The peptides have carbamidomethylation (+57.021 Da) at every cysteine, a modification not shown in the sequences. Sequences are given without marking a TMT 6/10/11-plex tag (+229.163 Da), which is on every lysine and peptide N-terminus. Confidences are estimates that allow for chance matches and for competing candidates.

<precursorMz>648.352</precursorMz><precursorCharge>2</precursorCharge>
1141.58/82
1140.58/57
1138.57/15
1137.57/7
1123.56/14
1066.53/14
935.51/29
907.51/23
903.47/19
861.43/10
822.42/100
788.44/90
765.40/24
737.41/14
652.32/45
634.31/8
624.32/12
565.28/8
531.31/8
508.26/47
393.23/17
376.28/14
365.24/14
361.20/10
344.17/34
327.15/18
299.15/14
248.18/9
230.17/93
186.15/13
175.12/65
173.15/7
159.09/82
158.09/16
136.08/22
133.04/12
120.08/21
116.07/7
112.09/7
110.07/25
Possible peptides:
  YN[+0.9840]GSLGLWR	0.99
PTMs: deamidation on N2; Chemical formula: C57[13C]4H91N14[15N]O16; Calculated monoisotopic mass: 1294.6873 Da; Bond coverage: 8 of 8; Protein's organism: Mus musculus; Order taken from the database: none
Peak annotations:
112.09	Imm-R-NH3
136.08	Imm-Y
158.09	y1-NH3
159.09	Imm-W
175.12	y1
230.17	tag ion
344.17	y2-NH3
361.20	y2
365.24	a1
393.23	b1
508.26	b2
531.31	y4
565.28	b3
624.32	a4
634.31	b4-H2O
652.32	b4
737.41	a5
765.40	b5
788.44	y7
822.42	b6
903.47	y8
907.51	a7
935.51	b7

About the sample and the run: Sample species: Mus musculus. Recorded for this sample: strain: C57BL/6J; material: pancreatic islets.